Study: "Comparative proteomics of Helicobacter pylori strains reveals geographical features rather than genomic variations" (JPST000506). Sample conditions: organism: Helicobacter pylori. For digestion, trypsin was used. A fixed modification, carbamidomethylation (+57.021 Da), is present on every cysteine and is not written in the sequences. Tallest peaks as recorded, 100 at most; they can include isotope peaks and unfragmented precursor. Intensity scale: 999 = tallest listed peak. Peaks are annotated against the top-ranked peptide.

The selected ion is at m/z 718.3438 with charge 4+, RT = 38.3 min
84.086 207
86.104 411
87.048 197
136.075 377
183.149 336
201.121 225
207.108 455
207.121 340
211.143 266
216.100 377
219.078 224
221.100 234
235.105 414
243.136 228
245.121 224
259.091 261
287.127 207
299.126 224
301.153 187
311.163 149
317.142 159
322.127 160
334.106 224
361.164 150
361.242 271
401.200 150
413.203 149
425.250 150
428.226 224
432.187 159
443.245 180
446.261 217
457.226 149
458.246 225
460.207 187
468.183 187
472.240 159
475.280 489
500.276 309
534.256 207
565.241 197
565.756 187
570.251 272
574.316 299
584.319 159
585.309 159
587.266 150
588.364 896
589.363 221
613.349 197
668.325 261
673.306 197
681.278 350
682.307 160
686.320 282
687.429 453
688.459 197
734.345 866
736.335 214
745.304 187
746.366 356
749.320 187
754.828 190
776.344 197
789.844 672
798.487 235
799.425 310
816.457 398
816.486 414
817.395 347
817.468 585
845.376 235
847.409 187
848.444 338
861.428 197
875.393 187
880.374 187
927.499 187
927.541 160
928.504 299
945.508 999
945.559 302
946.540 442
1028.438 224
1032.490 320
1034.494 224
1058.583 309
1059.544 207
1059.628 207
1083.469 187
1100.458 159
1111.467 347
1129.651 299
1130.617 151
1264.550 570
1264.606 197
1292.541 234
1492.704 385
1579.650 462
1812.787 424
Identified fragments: 361.242 = y3 +TLK, 475.280 = y4 +N, 588.364 = y5 +L, 687.429 = y6 +V, 816.486 = y7 +E, 945.508 = y8 +E, 1058.583 = y9 +L, 1129.651 = y10 +A, 235.105 = b2 +YA, 776.344 = b7, 682.307 = b12^2+, 1812.787 = b16, 798.487 = y7-H2O, 927.499 = y8-H2O, 928.504 = y8-NH3, 754.828 = b13-H2O^2+, 1083.469 = b19-H2O^2+, 207.108 = a2, 413.203 = PLSD internal, 136.075 = imm. Y, 589.363 = y5 13C
First choice: YAPLSDEHTTM[+15.9949]TYSQALEEVLNTLK, 90%
Elemental formula: C125H196N30O45S
Calculated monoisotopic mass: 2869.3692 Da
Mass error: -8.0 ppm
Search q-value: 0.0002